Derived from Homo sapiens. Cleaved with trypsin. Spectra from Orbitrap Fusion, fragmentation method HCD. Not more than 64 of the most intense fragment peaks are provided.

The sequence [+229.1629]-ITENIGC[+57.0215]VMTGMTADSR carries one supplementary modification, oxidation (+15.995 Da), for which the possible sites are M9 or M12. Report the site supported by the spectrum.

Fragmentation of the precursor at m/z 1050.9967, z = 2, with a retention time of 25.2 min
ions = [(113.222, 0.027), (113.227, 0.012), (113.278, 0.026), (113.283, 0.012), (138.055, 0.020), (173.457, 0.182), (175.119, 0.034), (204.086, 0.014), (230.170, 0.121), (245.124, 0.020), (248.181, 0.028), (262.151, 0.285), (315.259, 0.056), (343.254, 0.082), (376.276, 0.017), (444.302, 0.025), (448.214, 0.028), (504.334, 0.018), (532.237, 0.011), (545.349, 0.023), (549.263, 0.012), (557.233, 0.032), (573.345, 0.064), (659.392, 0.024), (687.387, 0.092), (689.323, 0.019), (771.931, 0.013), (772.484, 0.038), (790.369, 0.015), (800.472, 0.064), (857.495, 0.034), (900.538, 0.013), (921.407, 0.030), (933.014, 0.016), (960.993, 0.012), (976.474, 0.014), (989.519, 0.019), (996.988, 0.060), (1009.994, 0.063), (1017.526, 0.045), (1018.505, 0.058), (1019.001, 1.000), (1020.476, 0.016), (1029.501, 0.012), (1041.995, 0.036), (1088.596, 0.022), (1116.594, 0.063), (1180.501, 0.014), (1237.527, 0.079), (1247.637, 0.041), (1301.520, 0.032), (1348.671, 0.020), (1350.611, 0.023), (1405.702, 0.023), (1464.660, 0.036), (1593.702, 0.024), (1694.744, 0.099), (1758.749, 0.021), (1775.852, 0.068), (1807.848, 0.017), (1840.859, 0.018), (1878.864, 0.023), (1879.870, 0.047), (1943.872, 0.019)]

site: M12 | peptide: [+229.1629]-ITENIGC[+57.0215]VMTGM[+15.9949]TADSR. Judged by b(9) at 1247.637, b(10) at 1348.671 and b(11) at 1405.702, the fit is to M12 and not to M9.

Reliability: 99%
Interpreted peaks:
175.119,y(1)
230.170,tag ion
245.124,y(2)-NH3
262.151,y(2)
315.259,a(1)
343.254,b(1)
444.302,b(2)
448.214,y(4)
532.237,y(5)-NH3
545.349,a(3)
549.263,y(5)
573.345,b(3)
659.392,a(4)
687.387,b(4)
689.323,y(7)-CH4SO
790.369,y(8)-CH4SO
800.472,b(5)
857.495,b(6)
921.407,y(9)-CH4SO
1017.526,b(7)
1019.001,prec-CH4SO++
1020.476,y(10)-CH4SO
1041.995,prec-H2O++
1088.596,a(8)
1116.594,b(8)
1180.501,y(11)-CH4SO
1237.527,y(12)-CH4SO
1247.637,b(9)
1301.520,y(12)
1348.671,b(10)
1350.611,y(13)-CH4SO
1405.702,b(11)
1464.660,y(14)-CH4SO
1593.702,y(15)-CH4SO
1694.744,y(16)-CH4SO
1758.749,y(16)
1775.852,b(15)-CH4SO